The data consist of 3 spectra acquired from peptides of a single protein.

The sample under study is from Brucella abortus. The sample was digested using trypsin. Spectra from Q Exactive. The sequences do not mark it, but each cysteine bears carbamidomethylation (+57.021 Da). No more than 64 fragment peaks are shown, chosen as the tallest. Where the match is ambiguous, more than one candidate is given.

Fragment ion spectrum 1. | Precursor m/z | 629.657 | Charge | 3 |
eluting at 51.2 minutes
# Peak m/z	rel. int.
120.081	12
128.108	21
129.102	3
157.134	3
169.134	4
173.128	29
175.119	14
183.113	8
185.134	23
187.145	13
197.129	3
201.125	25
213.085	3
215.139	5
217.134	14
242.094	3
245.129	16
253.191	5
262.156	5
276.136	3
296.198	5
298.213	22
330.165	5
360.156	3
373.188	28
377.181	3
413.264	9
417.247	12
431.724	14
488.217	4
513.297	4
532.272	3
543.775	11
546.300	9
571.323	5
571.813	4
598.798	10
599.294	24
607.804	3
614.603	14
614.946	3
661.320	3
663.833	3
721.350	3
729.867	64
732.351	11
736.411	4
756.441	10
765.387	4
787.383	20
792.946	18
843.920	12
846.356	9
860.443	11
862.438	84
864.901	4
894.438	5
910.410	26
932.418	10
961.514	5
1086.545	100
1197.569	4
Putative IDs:
* VTLDPFQPEKAEDIER - 99%
Fragment assignments:
120.08: imm(F)
173.13: a2
175.12: y1
183.11: b2-H2O
187.15: int. TL-CO
197.13: int. TL-H2O
201.13: b2
215.14: int. TL
217.13: int. PF-CO
245.13: int. PF
276.14: int. FQ
296.20: b3-H2O
330.17: int. TLD
360.16: int. DPF
373.19: int. PFQ
417.25: y3
488.22: int. DPFQ
532.27: y4
543.78: y9++
598.80: y10-H2O++
599.29: y10-NH3++
607.80: y10++
661.32: y5
721.35: y12-NH3++
729.87: y12++
732.35: y6
787.38: y13++
843.92: y14++
860.44: y7
894.44: y15++
1086.55: y9
1197.57: y10-NH3

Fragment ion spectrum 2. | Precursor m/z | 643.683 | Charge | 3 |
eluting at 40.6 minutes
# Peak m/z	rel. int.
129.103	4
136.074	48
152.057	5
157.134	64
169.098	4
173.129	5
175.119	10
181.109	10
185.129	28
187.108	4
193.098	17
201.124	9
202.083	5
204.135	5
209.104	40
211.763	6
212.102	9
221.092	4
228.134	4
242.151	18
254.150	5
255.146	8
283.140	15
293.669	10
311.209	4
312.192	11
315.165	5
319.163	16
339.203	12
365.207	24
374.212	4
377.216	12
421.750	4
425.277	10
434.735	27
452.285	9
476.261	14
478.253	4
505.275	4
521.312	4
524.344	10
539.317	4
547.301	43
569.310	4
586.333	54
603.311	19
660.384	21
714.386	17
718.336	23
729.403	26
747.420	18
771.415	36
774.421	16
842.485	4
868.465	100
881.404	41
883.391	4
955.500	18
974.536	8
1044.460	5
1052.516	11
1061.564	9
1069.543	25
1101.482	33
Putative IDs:
* HAPAVAISINSPGGAPVQSR - 99%
Fragment assignments:
169.10: int. AP
173.13: int. IS-CO
175.12: y1
181.11: a2
201.12: int. IS
202.08: int. NS
209.10: b2
212.10: int. PGG
228.13: int. IN
283.14: int. PGGA
293.67: y5++
315.17: int. SIN
339.20: int. APAV
365.21: b8-H2O++
374.21: b8++
421.75: b9-H2O++
434.74: y9++
452.29: int. PAVAI
476.26: b5
478.25: y10++
539.32: int. PAVAIS
547.30: b6
569.31: y5-NH3
586.33: y5
660.38: b7
714.39: y7
729.40: b8-H2O
747.42: b8
771.42: y8
842.49: b9-H2O
868.47: y9
955.50: y10
974.54: b10
1052.52: y11-NH3
1061.56: b11
1069.54: y11
Likely co-fragmented peptide: ALGYYDGNIDGK (2+, m/z 643.31): b2 185.13, y2 204.14, b3 242.15, y3 319.16, y6 603.31, y7 718.34, y8 881.40, y9 1044.46, y10 1101.48

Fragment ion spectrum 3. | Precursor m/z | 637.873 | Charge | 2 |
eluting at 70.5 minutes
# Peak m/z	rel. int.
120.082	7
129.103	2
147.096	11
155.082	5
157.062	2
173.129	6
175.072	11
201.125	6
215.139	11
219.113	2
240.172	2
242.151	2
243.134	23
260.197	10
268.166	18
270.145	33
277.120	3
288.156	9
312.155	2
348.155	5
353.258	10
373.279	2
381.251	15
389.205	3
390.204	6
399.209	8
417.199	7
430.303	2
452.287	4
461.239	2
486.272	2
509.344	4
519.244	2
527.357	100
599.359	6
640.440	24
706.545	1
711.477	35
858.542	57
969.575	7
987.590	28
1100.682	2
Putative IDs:
* SSLEFALPGLLK - 99%
Fragment assignments:
120.08: imm(F)
129.10: y1-H2O
155.08: int. PG
157.06: b2-H2O
173.13: int. SL-CO
175.07: b2
201.13: int. SL
215.14: int. LE-CO
219.11: int. FA
243.13: int. LE
260.20: y2
268.17: int. LPG
270.15: b3-H2O
277.12: int. EF
288.16: b3
348.16: int. EFA
373.28: y3
381.25: int. LPGL
389.21: a4
390.20: int. LEF
417.20: b4
430.30: y4
461.24: int. LEFA
527.36: y5
640.44: y6
711.48: y7
858.54: y8
969.58: y9-H2O
987.59: y9
1100.68: y10

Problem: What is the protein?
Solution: Na(+)/H(+) antiporter NhaA (nhaA, Q2YMB3).

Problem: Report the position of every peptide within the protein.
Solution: SSLEFALPGLLK (441-452), HAPAVAISINSPGGAPVQSR (503-522), VTLDPFQPEKAEDIER (602-617).

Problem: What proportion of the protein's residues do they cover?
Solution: Covered: 48 of 736 residues = 7%.